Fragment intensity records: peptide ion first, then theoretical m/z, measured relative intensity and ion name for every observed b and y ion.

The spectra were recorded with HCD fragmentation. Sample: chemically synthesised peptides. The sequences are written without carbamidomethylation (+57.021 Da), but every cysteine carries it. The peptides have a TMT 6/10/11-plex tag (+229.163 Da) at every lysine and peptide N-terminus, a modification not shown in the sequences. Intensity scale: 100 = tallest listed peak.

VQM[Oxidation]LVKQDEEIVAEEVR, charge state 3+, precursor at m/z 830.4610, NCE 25
175.119  28 y1
274.187  100 y2
329.239  21 b1
403.230  18 y3
457.297  4 b2
532.273  2 y4
587.375  12 b6++
603.310  8 y5
604.333  5 b3
651.404  14 b7++
702.378  9 y6
708.918  79 b8++
717.417  3 b4
773.439  15 b9++
815.462  19 y7
837.449  18 y12++
837.960  27 b10++
886.983  7 y13++
894.503  14 b11++
943.525  10 y14++
944.037  29 b12++
944.505  22 y8
979.555  10 b13++
1017.043  7 y15++
1044.077  27 b14++
1073.547  47 y9
1081.072  20 y16++
1108.598  96 b15++
1158.132  18 b16++
1188.574  8 y10
1316.633  6 y11

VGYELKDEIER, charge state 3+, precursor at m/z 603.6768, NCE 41
175.119  100 y1
304.162  7 y2
329.239  29 b1
386.260  25 b2
417.246  23 y3
509.790  3 y6++
546.288  67 y4
549.323  25 b3
566.332  12 y7++
574.858  13 b6++
630.854  3 y8++
632.371  67 b7++
661.315  13 y5
678.366  41 b4
696.892  47 b8++
712.385  4 y9++
740.896  25 y10++
753.434  7 b9++
791.450  14 b5
817.956  16 b10++
1018.573  4 y6
1131.657  4 y7
1260.700  2 y8
1423.763  5 y9
1480.785  11 y10

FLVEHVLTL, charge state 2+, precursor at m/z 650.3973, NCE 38
233.150  5 y2
377.239  2 b1
428.250  100 b5++
477.784  12 b6++
490.323  5 b2
534.326  2 b7++
589.391  6 b3
718.434  36 b4
855.493  6 b5

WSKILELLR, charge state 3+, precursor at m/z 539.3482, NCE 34
175.119  100 y1
288.203  3 y2
401.287  21 y3
416.250  7 b1
430.773  17 b3++
487.315  27 b4++
503.282  2 b2
530.330  4 y4
543.857  20 b5++
557.381  5 y7++
600.898  21 y8++
608.379  100 b6++
643.414  5 y5
664.921  68 b7++
721.463  35 b8++
756.498  3 y6

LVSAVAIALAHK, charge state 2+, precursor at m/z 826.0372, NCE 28
343.254  62 b1
376.276  100 y1
442.323  68 b2
513.335  84 y2
529.355  22 b3
584.372  65 y3
600.392  46 b4
654.914  9 y11++
697.456  47 y4
699.460  73 b5
768.493  72 y5
770.497  60 b6
881.577  39 y6
883.581  78 b7
952.614  63 y7
954.619  54 b8
1051.682  27 y8
1067.703  37 b9
1122.720  23 y9
1138.740  57 b10
1209.752  58 y10
1275.799  24 b11
1308.820  43 y11

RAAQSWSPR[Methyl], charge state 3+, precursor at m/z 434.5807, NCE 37
189.135  100 y1
193.639  19 b1++
229.158  6 b2++
264.676  7 b3++
286.187  45 y2
328.706  12 b4++
372.222  14 b5++
373.219  73 y3
465.261  23 b6++
508.777  37 b7++
528.346  22 b3
559.299  45 y4
646.331  46 y5
743.436  8 b5
774.389  7 y6
845.426  8 y7
916.464  9 y8

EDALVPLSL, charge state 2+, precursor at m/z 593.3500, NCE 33
132.102  4 y1
219.134  20 y2
332.218  2 y3
359.213  1 b1
429.271  30 y4
474.240  5 b2
545.277  11 b3
658.361  55 b4
757.429  100 b5
854.482  2 b6
967.566  8 b7

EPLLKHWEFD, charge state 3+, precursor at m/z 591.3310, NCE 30
134.045  3 y1
281.113  9 y2
359.213  7 b1
456.266  1 b2
520.349  57 b5++
545.780  1 y6++
569.350  5 b3
588.879  100 b6++
596.235  4 y4
681.919  12 b7++
707.390  3 y9++
733.294  5 y5
746.440  8 b8++